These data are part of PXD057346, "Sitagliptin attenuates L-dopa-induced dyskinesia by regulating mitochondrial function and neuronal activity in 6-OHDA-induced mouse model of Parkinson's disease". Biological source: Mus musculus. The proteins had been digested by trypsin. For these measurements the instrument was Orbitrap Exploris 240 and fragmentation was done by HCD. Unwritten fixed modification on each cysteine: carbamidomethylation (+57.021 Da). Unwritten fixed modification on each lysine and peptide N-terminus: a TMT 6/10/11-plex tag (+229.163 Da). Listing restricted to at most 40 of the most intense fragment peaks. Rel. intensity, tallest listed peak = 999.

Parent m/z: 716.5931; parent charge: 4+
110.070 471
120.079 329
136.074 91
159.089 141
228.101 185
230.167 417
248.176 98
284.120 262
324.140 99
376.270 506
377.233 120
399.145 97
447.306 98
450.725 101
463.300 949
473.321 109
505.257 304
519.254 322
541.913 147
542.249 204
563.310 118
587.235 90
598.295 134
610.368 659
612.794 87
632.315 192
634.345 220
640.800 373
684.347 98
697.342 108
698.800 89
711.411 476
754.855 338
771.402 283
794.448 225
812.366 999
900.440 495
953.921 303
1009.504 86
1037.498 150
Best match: FWAHEHWGLDDPADVM[+15.9949]TFSK
Confidence in the match: 99%
Modified residues: oxidation on M16 | Elemental formula: C127[13C]8H189N29[15N]2O36S | Calculated monoisotopic mass: 2862.3841 Da | Mass error: -14.2 ppm | Explained intensity: 85% | Organism: Mus musculus | Precursor neutral mass: 2862.343 Da
Peak labels:
- y1, 376.270
- y2, 463.300
- y3, 610.368
- y4, 711.411
- b1, 377.233
- b2, 563.310
- b3, 634.345
- b4, 771.402
- b5, 900.440
- b5²⁺, 450.725
- b6, 1037.498
- b6²⁺, 519.254
- b8²⁺, 640.800
- b9²⁺, 697.342
- b10²⁺, 754.855
- b11²⁺, 812.366
- b11³⁺, 541.913
- b14²⁺, 953.921
- y5-CH4SO, 794.448
- a6, 1009.504
- internal-DPA, 284.120
- internal-HW, 324.140
- internal-DDPA, 399.145
- imm H, 110.070
- imm F, 120.079
- imm W, 159.089
- whole tag, 230.167
- b11³⁺ iso1, 542.249